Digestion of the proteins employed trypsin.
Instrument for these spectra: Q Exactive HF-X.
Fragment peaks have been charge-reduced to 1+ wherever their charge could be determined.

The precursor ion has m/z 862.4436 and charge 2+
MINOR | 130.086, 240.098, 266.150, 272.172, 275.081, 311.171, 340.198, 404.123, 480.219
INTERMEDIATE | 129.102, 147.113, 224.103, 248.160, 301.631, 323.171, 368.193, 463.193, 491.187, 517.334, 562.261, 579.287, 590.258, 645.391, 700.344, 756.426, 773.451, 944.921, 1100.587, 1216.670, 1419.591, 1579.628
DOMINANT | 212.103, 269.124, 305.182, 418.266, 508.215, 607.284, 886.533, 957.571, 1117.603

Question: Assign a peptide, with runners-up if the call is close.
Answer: (pyro)-QQGPNVC(cam)ALQQVLGTK (high, 99%)

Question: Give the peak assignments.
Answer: y1 = 147.113 | y2 = 248.160 | y3 = 305.182 | y4 = 418.266 | y5 = 517.334 | y6 = 645.391 | y7 = 773.451 | y8 = 886.533 | y9 = 957.571 | y10 = 1117.603 | y11 = 1216.670 | b2 = 240.098 | b5 = 508.215 | b6 = 607.284 | y1-H2O = 129.102 | y1-NH3 = 130.086 | y7-NH3 = 756.426 | y10-NH3 = 1100.587 | b5-NH3 = 491.187 | b6-NH3 = 590.258 | a2 = 212.103 | a3 = 269.124 | a5 = 480.219 | a6 = 579.287 | int(PNV) = 311.171 | int(GPNV) = 368.193

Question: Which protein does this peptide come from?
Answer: Periostin (postn.L, A0A8J0UH42), residues 40 to 55; it is shared, with other genes numbering 3.